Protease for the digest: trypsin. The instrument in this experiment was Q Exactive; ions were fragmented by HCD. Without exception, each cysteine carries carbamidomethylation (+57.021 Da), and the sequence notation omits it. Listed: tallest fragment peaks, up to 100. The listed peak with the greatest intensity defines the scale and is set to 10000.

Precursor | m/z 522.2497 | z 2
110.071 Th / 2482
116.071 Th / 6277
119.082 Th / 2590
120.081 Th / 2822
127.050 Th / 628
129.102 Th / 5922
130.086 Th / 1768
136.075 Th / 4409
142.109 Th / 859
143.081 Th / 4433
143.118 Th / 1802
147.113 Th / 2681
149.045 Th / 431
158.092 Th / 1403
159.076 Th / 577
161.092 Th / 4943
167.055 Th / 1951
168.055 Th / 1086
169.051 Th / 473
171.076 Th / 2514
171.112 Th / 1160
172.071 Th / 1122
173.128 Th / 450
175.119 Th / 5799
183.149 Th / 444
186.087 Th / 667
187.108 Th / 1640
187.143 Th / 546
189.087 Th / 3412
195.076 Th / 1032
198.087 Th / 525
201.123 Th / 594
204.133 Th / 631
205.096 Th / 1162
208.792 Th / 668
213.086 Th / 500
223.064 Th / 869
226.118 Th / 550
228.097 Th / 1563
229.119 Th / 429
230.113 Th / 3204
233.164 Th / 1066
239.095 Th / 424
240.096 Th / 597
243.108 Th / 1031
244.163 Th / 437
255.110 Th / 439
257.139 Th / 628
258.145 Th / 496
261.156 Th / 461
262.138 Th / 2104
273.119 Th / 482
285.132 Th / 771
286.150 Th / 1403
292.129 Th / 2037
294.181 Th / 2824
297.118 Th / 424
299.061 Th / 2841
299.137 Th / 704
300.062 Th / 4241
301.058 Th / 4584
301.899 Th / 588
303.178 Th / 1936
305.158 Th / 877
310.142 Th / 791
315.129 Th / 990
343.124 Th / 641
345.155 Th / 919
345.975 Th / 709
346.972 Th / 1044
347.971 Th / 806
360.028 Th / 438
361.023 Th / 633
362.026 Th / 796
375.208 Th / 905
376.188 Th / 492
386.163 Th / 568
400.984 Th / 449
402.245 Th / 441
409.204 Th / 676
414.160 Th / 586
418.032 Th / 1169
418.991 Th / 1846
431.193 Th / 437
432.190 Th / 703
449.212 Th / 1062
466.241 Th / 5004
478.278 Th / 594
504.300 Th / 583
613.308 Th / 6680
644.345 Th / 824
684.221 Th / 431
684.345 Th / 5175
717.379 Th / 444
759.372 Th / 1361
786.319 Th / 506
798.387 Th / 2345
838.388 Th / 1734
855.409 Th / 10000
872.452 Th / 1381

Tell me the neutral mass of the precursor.
Result 1042.485 Da; calc: (m/z − 1.00728) × 2.

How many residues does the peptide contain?
The peptide is 9 residues long.

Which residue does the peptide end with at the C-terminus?
R, arginine.

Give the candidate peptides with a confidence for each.
STGNAFYQR
Chance of being right: 99%

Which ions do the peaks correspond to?
175.119 y1; 303.178 y2; 466.241 y3; 613.308 y4; 684.345 y5; 798.387 y6; 855.409 y7; 189.087 b2; 158.092 y1-NH3; 286.150 y2-NH3; 449.212 y3-NH3; 838.388 y7-NH3; 171.076 b2-H2O; 228.097 b3-H2O; 343.124 b4-NH3; 414.160 b5-NH3; 161.092 a2; 243.108 internal GNA; 255.110 internal TGN-H2O; 273.119 internal TGN; 120.081 immonium F; 136.075 immonium Y

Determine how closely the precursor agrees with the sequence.
Taking 522.2489 as the calculated m/z, the error equals +1.6 ppm.

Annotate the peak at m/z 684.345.
The peak at m/z 684.345 belongs to y5, i.e. the last 5 residues (AFYQR), charge 1+.